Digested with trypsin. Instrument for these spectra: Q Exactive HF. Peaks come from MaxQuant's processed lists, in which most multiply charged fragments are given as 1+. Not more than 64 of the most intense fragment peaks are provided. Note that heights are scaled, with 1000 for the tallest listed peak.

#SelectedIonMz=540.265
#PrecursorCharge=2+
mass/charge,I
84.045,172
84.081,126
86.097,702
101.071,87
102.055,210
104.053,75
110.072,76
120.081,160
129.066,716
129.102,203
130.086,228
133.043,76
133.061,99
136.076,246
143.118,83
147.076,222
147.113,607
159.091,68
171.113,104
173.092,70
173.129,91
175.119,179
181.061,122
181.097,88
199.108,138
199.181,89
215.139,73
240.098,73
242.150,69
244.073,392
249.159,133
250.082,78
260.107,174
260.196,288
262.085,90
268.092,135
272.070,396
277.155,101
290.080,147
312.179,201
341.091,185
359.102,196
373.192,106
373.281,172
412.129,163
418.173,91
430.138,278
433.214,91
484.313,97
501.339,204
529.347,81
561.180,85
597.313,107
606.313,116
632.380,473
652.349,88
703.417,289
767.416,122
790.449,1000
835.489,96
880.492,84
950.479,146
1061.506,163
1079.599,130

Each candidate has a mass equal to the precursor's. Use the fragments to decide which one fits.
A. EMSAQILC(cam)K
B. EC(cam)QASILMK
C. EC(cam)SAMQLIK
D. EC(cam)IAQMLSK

C, namely EC(cam)SAMQLIK. The b and y ion matches total 2 for A, 4 for B, 9 for C and 4 for D.

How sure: very strong, 99%
Fragment annotation: immonium E-H2O at 84.045, immonium K-NH3 at 84.081, immonium L/I at 86.097, immonium Q at 101.071, a1 at 102.055, immonium M at 104.053, y1-H2O at 129.102, y1-NH3 at 130.086, immonium C(cam) at 133.043, y1 at 147.113, QL internal at 242.150, MQ internal at 260.107, y2 at 260.196, a2 at 262.085, b2-H2O at 272.070, b2 at 290.080, b3-H2O at 359.102, MQL internal at 373.192, y3 at 373.281, SAMQ internal at 418.173, b4-H2O at 430.138, y4-NH3 at 484.313, y4 at 501.339, b5-H2O at 561.180, y5 at 632.380, y6 at 703.417, y7 at 790.449, y8 at 950.479